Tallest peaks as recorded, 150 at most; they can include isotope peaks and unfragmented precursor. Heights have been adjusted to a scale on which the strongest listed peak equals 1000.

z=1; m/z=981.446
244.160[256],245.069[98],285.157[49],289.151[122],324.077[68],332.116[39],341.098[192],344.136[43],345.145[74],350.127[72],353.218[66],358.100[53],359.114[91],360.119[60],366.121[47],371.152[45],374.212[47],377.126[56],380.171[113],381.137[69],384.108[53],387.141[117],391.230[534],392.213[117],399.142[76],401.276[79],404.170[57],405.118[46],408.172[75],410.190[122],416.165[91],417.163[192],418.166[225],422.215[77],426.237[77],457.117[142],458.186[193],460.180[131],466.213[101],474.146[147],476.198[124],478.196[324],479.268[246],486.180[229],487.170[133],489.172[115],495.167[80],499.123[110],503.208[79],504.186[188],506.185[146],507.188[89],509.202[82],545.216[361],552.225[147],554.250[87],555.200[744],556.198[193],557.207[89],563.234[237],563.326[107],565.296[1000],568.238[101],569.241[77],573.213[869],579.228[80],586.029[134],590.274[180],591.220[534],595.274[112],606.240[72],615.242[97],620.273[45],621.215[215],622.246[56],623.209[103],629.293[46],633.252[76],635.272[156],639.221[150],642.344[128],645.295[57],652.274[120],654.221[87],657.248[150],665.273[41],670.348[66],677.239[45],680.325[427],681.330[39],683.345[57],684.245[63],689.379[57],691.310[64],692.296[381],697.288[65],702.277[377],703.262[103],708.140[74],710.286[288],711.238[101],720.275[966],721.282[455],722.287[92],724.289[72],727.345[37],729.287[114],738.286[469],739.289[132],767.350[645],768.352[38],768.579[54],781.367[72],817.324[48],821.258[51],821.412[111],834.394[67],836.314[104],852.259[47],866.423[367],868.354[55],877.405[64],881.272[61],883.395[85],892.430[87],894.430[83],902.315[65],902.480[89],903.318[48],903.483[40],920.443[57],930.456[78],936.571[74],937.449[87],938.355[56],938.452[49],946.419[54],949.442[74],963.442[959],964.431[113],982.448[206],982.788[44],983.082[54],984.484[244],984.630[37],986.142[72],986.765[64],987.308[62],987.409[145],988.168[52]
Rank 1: DVSDSSFPK 99%
Chemical formula: C42H64N10O17; Theoretical neutral mass: 980.4451 Da; Explained intensity: 42%; Bond coverage: 7 of 8; Protein: AT-rich interactive domain-containing protein 1B (ARID1B, Q8NFD5); Organism: Homo sapiens
Peak identities:
ion	m/z
y5	565.296
b7-H2O	720.275
prec-H2O	963.442
b6-H2O	573.213
y7	767.350
b6	591.220
y3	391.230
b7	738.286
b7-H2O M+1	721.282
y6	680.325
y8	866.423
a7	710.286
y2	244.160
a6	563.234
b5-H2O	486.180
b4	417.163
b5	504.186
b7 M+1	739.289
a5	476.198
prec-NH3	964.431
b7-H2O M+2	722.287
b4-H2O	399.142
internal SDSS	377.126
b8-H2O	817.324
y6 M+1	681.330
y7 M+1	768.352

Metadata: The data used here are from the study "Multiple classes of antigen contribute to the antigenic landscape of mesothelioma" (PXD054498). This sample is of Homo sapiens origin. The sample: material: pleural effusion cells; clinical group: epithelioid malignant pleural mesothelioma; extract: HLA class I peptides (W6/32 immunoprecipitation). Digestion protocol: none (no protease). MS instrument: Bruker Daltonics timsTOF series.